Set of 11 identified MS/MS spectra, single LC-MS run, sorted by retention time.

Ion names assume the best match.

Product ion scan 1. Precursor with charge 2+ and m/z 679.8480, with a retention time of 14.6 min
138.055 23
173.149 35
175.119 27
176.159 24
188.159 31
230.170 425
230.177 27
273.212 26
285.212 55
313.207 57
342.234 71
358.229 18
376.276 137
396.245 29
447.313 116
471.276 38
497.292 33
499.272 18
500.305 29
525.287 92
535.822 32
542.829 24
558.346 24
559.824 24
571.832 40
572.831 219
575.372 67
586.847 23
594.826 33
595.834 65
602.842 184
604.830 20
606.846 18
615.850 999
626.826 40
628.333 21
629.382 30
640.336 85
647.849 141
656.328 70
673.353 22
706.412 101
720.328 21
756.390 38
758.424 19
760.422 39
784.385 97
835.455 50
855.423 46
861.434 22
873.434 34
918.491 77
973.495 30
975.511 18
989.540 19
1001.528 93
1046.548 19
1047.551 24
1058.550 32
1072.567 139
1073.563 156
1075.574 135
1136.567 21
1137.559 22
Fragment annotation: 230.17: tag ion; 647.85: precursor-CH4SO 2+; 376.28: y1; 447.31: y2; 706.41: y4; 918.49: y6-CH4SO; 575.37: y3; 835.46: y5; 558.35: y3-NH3; 720.33: b4-CH4SO
Peptide candidates: {"(+229.16)-M(+15.99)M(+15.99)EMQAK(+229.16)": 0.90}
Chemical formula: C50[13C]8H101N11[15N]2O17S3
Calculated monoisotopic mass: 1357.6810 Da
Backbone bonds with an ion: 5 of 6

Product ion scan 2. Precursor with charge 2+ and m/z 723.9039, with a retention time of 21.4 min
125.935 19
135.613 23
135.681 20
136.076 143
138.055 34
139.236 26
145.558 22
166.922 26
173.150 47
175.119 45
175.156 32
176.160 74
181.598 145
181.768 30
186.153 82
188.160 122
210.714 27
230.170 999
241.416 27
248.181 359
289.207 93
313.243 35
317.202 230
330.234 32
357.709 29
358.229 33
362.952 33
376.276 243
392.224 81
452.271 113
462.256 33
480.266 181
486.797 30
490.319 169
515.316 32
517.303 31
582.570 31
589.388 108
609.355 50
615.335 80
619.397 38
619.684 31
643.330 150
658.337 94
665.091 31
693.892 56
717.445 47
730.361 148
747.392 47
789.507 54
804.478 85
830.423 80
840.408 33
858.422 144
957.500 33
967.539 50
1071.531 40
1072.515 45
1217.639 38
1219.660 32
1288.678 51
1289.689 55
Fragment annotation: 230.17: tag ion; 376.28: y1; 317.20: b1; 480.27: b2; 490.32: y2; 643.33: b3; 730.36: b4; 858.42: b5; 136.08: immonium Y; 452.27: a2; 589.39: y3; 289.21: a1; 804.48: y5; 615.34: a3; 830.42: a5; 967.54: y6; 717.45: y4; 1071.53: b7; 840.41: b5-H2O; 462.26: b2-H2O
Peptide candidates: {"(+229.16)-SYYSQVNK(+229.16)": 0.99}
Chemical formula: C60[13C]8H105N13[15N]2O19
Calculated monoisotopic mass: 1445.7920 Da
Backbone bonds with an ion: 7 of 7
From protein: Protein SCAI (Scai, A0A8I6GB80)

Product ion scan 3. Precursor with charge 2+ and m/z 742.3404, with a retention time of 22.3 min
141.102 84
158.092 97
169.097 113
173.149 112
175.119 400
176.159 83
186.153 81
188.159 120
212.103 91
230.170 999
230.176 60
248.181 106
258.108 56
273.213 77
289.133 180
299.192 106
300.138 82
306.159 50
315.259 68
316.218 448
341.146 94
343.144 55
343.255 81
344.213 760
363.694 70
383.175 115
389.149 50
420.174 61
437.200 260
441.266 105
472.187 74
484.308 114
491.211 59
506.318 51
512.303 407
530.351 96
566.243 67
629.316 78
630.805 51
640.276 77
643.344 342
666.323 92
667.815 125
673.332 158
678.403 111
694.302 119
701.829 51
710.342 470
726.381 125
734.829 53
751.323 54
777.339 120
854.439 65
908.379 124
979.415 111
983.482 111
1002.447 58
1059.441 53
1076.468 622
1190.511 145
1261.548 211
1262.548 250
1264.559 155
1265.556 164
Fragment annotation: 230.17: tag ion; 344.21: b1; 1076.47: y9-CH4SO; 710.34: precursor-CH4SO 2+; 316.22: a1; 512.30: b3; 175.12: y1; 643.34: b4; 437.20: y3; 289.13: y2-NH3; 726.38: b5-CH4SO; 908.38: y7-CH4SO; 777.34: y6-CH4SO; 694.30: y5; 484.31: a3; 983.48: b7-CH4SO; 979.42: y8-CH4SO; 441.27: b2; 158.09: y1-NH3; 300.14: internal PAM; 566.24: y4; 854.44: b6-CH4SO; 420.17: y3-NH3; 389.15: internal QEM; 306.16: y2
Peptide candidates: {"(+229.16)-NPAMM(+15.99)QEMMR": 0.98}
Chemical formula: C56[13C]4H103N16[15N]O18S4
Calculated monoisotopic mass: 1482.6654 Da
Backbone bonds with an ion: 9 of 9

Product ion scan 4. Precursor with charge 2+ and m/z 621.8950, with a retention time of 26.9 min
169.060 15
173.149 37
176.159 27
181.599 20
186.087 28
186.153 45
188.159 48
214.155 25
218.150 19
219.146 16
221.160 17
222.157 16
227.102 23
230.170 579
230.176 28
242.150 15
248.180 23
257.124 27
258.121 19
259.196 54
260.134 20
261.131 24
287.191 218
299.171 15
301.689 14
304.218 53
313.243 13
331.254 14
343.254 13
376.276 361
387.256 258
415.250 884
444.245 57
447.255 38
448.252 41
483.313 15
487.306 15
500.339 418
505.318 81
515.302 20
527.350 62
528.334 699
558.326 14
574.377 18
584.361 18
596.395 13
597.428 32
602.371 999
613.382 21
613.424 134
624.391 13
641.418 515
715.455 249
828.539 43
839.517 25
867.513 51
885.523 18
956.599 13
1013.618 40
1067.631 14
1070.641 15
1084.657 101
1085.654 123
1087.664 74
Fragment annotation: 602.37: y3; 415.25: b2; 528.33: b3; 230.17: tag ion; 641.42: b4; 500.34: a3; 376.28: y1; 387.26: a2; 715.46: y4; 287.19: b1; 613.42: a4; 505.32: y2; 259.20: a1; 867.51: b6; 828.54: y5; 214.16: internal QI-CO; 839.52: a6; 227.10: internal PE; 613.38: precursor-NH3 2+; 584.36: y3-H2O; 242.15: internal QI; 487.31: y2-H2O; 956.60: y6; 624.39: b4-NH3
Peptide candidates: {"(+229.16)-GQILPEK(+229.16)": 0.99}
Chemical formula: C51[13C]8H101N11[15N]2O15
Calculated monoisotopic mass: 1241.7749 Da
Backbone bonds with an ion: 6 of 6

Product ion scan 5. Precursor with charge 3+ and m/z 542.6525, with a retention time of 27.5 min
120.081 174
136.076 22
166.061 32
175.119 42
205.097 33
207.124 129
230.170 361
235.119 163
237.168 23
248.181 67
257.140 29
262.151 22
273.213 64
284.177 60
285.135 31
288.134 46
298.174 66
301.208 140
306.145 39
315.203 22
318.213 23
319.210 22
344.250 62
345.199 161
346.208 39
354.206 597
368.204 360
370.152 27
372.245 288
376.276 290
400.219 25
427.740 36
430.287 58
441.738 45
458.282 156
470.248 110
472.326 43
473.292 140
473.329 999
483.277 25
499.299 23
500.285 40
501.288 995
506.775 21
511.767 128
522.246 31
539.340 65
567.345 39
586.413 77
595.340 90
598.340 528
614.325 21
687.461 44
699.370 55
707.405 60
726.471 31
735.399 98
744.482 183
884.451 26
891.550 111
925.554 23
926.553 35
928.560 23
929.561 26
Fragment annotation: 473.33: y2; 501.29: b3; 598.34: b4; 230.17: tag ion; 368.20: b5 2+; 376.28: y1; 372.25: b2; 744.48: y5; 120.08: immonium F; 235.12: internal PH; 473.29: a3; 301.21: b1; 207.12: internal PH-CO; 511.77: b8-H2O 2+; 891.55: y6; 470.25: b7 2+; 735.40: b5; 586.41: y3; 273.21: a1; 344.25: a2; 707.41: a5; 288.13: internal FGT-H2O; 441.74: b6 2+; 687.46: y4; 306.15: internal FGT; 205.10: internal FG; 726.47: y5-H2O; 285.14: internal HF; 257.14: internal HF-CO; 483.28: b3-H2O; 237.17: y2 2+
Peptide candidates: {"(+229.16)-AAEPHFGTLPK(+229.16)": 0.99}
Chemical formula: C70[13C]8H122N16[15N]2O19
Calculated monoisotopic mass: 1624.9343 Da
Backbone bonds with an ion: 10 of 10
From protein: Kinase suppressor of ras 1 (Ksr1, A0A8I6AAT0)

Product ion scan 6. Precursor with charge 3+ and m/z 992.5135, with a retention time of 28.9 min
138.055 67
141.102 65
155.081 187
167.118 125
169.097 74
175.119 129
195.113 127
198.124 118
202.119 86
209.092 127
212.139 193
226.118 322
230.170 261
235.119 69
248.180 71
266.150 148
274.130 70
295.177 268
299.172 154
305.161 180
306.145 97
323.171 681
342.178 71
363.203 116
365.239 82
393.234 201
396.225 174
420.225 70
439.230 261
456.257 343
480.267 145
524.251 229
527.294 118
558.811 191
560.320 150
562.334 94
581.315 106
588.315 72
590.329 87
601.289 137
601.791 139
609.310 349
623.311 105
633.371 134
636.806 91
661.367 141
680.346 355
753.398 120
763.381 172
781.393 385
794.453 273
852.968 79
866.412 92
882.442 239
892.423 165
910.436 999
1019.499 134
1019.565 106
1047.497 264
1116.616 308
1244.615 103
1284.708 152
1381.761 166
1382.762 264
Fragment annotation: 910.44: b6; 323.17: internal PPQ; 781.39: b5; 680.35: b4; 609.31: b3; 456.26: y4; 226.12: internal PQ; 1116.62: y11; 794.45: y8; 1047.50: b7; 1382.76: y14 isotope; 439.23: y4-NH3; 230.17: tag ion; 882.44: a6; 524.25: b7 2+; 393.23: b1; 558.81: y11 2+; 155.08: internal PG; 396.23: internal QPGL; 763.38: b5-H2O; 1381.76: y14; 892.42: b6-H2O; 1284.71: y13; 266.15: internal APP; 480.27: b2; 601.79: b9 2+ isotope; 601.29: b9 2+; 1019.50: a7; 175.12: y1; 195.11: internal PP; 167.12: internal PP-CO; 753.40: a5; 527.29: y5; 198.12: internal PQ-CO; 363.20: internal PPAP; 1019.57: y10; 581.32: a3; 636.81: b10 2+; 590.33: internal PPQPGL; 365.24: a1; 169.10: internal AP; 588.32: internal PPQPPA; 342.18: y3-NH3; 420.23: internal PPQP; 235.12: internal HP; 141.10: internal AP-CO
Peptide candidates: {"(+229.16)-YSEATEHPGAPPQPPAPPQPGLAPPSR": 0.99}
Chemical formula: C131[13C]4H204N35[15N]O40
Calculated monoisotopic mass: 2974.5140 Da
Backbone bonds with an ion: 17 of 26
From protein: Microtubule-associated protein 6 (Map6, Q63560)

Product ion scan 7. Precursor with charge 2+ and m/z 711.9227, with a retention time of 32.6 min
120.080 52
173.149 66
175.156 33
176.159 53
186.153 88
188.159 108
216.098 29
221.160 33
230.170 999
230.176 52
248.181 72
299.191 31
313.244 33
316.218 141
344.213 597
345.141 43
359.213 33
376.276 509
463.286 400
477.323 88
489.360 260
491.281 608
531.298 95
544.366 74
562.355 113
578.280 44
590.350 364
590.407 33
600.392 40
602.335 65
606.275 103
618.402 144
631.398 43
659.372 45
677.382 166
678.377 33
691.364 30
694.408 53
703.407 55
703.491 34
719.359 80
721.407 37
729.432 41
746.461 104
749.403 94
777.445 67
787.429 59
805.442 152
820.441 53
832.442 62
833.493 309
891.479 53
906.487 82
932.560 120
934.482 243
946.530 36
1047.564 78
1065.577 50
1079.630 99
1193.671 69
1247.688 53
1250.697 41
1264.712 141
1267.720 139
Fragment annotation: 230.17: tag ion; 491.28: b2; 344.21: b1; 376.28: y1; 463.29: a2; 590.35: b3; 833.49: y5; 489.36: y2; 934.48: b6; 677.38: b4; 805.44: b5; 618.40: y3; 316.22: a1; 932.56: y6; 562.36: a3; 746.46: y4; 1079.63: y7; 906.49: a6; 1047.56: b7; 777.45: a5; 787.43: b5-H2O; 703.41: precursor-NH3 2+; 120.08: immonium F; 659.37: b4-H2O; 345.14: internal SQE; 729.43: y4-NH3; 600.39: y3-H2O; 216.10: internal SQ
Peptide candidates: {"(+229.16)-NFVSQELK(+229.16)": 0.99}
Chemical formula: C59[13C]8H109N13[15N]2O18
Calculated monoisotopic mass: 1421.8284 Da
Backbone bonds with an ion: 7 of 7
From protein: Vacuolar protein sorting-associated protein 33B (Vps33b, Q63616)
Looks chimeric with: (+229.16)-ESC(+57.02)ILITK(+229.16) (2+), giving 477.32: y2; 590.41: y3; 606.28: b3; 703.49: y4; 719.36: b4; 832.44: b5

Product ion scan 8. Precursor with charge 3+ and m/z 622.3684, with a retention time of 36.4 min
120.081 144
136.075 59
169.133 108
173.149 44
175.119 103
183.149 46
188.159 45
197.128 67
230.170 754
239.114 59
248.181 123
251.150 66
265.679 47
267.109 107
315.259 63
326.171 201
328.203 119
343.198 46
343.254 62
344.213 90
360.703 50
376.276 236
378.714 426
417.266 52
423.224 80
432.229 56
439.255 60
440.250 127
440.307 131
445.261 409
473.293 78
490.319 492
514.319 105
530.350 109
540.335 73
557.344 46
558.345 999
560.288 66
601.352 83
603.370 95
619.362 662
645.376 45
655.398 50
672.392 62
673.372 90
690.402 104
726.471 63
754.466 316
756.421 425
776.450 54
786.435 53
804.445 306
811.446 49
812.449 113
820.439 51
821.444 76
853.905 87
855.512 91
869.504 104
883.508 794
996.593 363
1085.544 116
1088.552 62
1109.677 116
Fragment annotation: 558.35: b3; 883.51: b6; 230.17: tag ion; 619.36: y3; 490.32: y2; 378.71: y4 2+; 756.42: y4; 445.26: b2; 996.59: b7; 754.47: b5; 376.28: y1; 326.17: internal PVE; 1109.68: b8; 530.35: a3; 169.13: internal PV-CO; 267.11: internal HE; 869.50: y5; 855.51: a6; 344.21: b1; 601.35: y3-H2O; 473.29: y2-NH3; 540.34: b3-H2O; 197.13: internal PV; 251.15: internal LH; 726.47: a5; 439.26: internal LPVE; 239.11: internal HE-CO; 417.27: a2; 655.40: b4; 645.38: y9-H2O 2+
Peptide candidates: {"(+229.16)-NTLPVELLHENK(+229.16)": 0.99}
Chemical formula: C78[13C]8H143N19[15N]2O24
Calculated monoisotopic mass: 1864.0824 Da
Backbone bonds with an ion: 11 of 11
From protein: Reticulon-3 (Rtn3, Q6RJR6)

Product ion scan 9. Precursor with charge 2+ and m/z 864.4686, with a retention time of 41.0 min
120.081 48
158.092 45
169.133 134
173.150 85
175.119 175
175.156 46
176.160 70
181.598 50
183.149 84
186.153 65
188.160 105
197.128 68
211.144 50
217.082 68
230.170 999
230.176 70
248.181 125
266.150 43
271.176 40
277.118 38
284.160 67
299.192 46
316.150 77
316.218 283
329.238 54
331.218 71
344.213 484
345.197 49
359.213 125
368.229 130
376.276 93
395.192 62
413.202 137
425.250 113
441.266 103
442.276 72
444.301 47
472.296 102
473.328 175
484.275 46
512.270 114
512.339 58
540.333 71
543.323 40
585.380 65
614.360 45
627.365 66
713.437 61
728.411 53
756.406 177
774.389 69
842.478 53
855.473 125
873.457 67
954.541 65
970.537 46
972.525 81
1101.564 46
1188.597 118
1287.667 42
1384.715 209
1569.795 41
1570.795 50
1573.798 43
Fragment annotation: 230.17: tag ion; 344.21: b1; 316.22: a1; 1384.72: y13; 756.41: b5; 175.12: y1; 413.20: internal PVSE; 169.13: internal PV-CO; 368.23: y3-NH3; 855.47: b6; 1188.60: y11; 512.27: internal PVSEV; 425.25: y4-NH3; 441.27: b2; 183.15: internal PL-CO; 972.53: y9; 316.15: internal VSE; 442.28: y4; 540.33: b3; 774.39: y7; 217.08: internal SE; 197.13: internal PV; 284.16: internal PVS; 873.46: y8; 627.37: b4; 954.54: b7; 512.34: a3; 728.41: a5; 211.14: internal PL; 1101.56: y10; 158.09: y1-NH3; 614.36: y6; 266.15: internal PVS-H2O; 1287.67: y12; 271.18: y2-NH3; 543.32: y5
Peptide candidates: {"(+229.16)-NPVSEVVC(+57.02)ATGPLR": 0.99}
Chemical formula: C71[13C]4H127N20[15N]O23S
Calculated monoisotopic mass: 1726.9239 Da
Backbone bonds with an ion: 11 of 13
From protein: Sodium-dependent phosphate transporter 1 (Slc20a1, Q9JJP0)

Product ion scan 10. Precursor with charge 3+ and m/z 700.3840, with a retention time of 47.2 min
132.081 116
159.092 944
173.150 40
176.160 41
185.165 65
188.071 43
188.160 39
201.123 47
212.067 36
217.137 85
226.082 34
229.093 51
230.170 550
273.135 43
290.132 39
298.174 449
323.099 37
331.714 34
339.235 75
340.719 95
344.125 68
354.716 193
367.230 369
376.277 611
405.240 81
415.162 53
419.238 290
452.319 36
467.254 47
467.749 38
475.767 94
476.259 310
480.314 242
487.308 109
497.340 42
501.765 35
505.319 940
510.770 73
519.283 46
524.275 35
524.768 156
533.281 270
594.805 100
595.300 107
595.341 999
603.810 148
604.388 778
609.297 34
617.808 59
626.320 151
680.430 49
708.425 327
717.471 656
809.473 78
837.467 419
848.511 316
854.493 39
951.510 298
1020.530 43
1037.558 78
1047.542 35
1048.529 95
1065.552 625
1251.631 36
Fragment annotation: 595.34: b3; 159.09: immonium W; 505.32: y2; 604.39: y3; 717.47: y4; 1065.55: b7; 376.28: y1; 230.17: tag ion; 298.17: b3 2+; 837.47: b5; 367.23: b1; 708.43: b4; 848.51: y5; 476.26: b6 2+; 951.51: b6; 419.24: b5 2+; 533.28: b7 2+; 480.31: b2; 354.72: b4 2+; 524.77: b7-NH3 2+; 626.32: b8 2+; 487.31: y2-H2O; 1048.53: b7-NH3; 809.47: a5; 1037.56: a7; 339.24: a1; 617.81: b8-NH3 2+; 229.09: internal NN; 680.43: a4; 467.25: b6-H2O 2+; 467.75: b6-NH3 2+; 452.32: a2; 1251.63: b8; 524.28: b7-H2O 2+; 1047.54: b7-H2O
Peptide candidates: {"(+229.16)-HLDLENNWMLVEK(+229.16)": 0.99}
Chemical formula: C89[13C]8H153N21[15N]2O26S
Calculated monoisotopic mass: 2098.1287 Da
Backbone bonds with an ion: 12 of 12
From protein: Adenosine kinase (Adk, Q64640)

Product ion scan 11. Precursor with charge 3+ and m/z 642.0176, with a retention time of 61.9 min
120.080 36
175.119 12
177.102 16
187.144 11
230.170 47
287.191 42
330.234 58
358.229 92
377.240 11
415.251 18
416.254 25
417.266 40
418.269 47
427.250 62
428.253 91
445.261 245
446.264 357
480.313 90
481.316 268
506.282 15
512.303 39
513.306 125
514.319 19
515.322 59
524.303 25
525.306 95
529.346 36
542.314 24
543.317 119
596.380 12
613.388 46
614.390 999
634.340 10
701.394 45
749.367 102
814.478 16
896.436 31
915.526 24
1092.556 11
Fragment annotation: 749.37: b4; 230.17: tag ion; 701.39: y6; 529.35: y4; 120.08: immonium F; 896.44: b5; 915.53: y8; 814.48: y7; 506.28: b2; 175.12: y1; 377.24: b1; 1092.56: b7-H2O; 634.34: b3
Peptide candidates: {"(+229.16)-FEQDFLTIGDLQLR": 0.90}
Chemical formula: C85[13C]4H139N20[15N]O26
Calculated monoisotopic mass: 1923.0305 Da
Backbone bonds with an ion: 10 of 13
From protein: Pantothenate kinase 2 (Pank2, F1LT70)

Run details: The analysed material came from Rattus norvegicus. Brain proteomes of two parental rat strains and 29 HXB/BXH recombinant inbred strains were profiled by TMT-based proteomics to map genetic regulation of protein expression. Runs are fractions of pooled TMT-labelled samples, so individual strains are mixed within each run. Recorded for this sample: material: whole brain. Enzyme: trypsin. Instrument: Orbitrap Fusion, HCD.